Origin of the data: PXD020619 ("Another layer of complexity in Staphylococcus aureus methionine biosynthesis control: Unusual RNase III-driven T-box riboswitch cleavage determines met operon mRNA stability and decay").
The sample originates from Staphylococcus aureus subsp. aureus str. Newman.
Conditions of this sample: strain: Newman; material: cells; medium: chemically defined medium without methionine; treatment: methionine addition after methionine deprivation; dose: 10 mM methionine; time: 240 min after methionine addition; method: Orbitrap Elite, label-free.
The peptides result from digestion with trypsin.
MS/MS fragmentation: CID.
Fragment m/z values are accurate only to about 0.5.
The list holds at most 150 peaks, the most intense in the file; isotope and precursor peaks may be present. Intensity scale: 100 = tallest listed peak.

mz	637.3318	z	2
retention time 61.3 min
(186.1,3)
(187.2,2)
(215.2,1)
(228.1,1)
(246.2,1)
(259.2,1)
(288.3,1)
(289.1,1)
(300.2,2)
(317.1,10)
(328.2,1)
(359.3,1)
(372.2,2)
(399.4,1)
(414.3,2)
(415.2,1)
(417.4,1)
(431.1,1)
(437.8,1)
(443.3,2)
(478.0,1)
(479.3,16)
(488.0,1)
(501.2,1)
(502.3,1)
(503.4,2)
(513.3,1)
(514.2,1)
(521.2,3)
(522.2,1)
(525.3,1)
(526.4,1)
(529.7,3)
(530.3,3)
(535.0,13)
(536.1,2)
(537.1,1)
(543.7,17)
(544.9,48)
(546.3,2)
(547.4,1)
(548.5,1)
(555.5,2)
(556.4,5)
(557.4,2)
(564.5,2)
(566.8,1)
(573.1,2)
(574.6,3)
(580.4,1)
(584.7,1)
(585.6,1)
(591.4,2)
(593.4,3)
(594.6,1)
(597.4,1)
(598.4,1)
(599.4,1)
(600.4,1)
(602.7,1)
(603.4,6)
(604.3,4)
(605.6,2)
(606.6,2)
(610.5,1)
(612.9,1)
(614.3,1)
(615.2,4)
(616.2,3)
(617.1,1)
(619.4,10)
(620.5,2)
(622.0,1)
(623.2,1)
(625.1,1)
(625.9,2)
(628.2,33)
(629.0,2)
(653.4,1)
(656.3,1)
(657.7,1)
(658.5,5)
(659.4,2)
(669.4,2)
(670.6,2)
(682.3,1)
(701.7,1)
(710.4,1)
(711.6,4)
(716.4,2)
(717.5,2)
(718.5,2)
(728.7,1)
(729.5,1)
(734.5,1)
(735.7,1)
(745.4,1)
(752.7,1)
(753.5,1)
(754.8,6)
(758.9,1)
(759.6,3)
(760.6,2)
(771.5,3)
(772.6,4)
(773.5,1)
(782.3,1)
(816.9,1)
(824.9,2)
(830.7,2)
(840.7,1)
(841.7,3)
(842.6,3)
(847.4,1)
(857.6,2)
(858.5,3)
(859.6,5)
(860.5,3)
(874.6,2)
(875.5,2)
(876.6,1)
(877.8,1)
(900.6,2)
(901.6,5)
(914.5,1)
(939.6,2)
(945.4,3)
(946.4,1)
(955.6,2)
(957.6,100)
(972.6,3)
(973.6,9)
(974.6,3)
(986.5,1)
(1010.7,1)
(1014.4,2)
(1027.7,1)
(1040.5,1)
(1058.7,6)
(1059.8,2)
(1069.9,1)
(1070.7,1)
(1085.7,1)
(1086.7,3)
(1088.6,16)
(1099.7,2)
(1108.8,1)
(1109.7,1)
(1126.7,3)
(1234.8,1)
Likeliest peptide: [+57.0215]-GAMPTTIQELR (0.80)
Neutral mass: 1272.649 Da
Labelled peaks:
ion	m/z
b2	186.1
b3	317.1
y8^2	479.3
y9^2	544.9
prec-H2O^2	628.2
y5	658.5
y5+i	659.4
y8-H2O	939.6
y8	957.6
y9	1088.6